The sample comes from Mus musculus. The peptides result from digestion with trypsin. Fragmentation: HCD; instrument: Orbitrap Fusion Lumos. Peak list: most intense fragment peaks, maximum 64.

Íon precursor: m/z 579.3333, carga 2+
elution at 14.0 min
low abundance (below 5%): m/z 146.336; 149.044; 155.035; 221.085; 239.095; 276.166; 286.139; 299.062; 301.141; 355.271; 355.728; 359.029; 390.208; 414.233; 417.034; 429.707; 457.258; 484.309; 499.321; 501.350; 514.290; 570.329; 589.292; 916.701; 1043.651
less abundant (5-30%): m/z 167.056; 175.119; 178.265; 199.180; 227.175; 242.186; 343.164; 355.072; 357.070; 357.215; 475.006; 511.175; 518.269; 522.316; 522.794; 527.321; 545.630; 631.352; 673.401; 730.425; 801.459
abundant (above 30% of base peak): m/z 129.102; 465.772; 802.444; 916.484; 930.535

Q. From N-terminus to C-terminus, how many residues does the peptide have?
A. 10 residues.

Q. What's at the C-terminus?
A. Arginine (R).

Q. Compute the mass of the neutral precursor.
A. 1156.652 Da, obtained as 2 × (m/z − 1.00728).

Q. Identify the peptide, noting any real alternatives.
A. LKDAVIQNTR
Chance of being right: 99%
Could also be: none

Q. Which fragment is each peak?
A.
ion	m/z
y1	175.12
b2	242.19
y2	276.17
internal DAV	286.14
b3	357.22
y3	390.21
internal KDAV	414.23
a5	499.32
y4	518.27
y9^2	522.79
b5	527.32
prec-18^2	570.33
y5	631.35
y6	730.43
y7	801.46
y8	916.48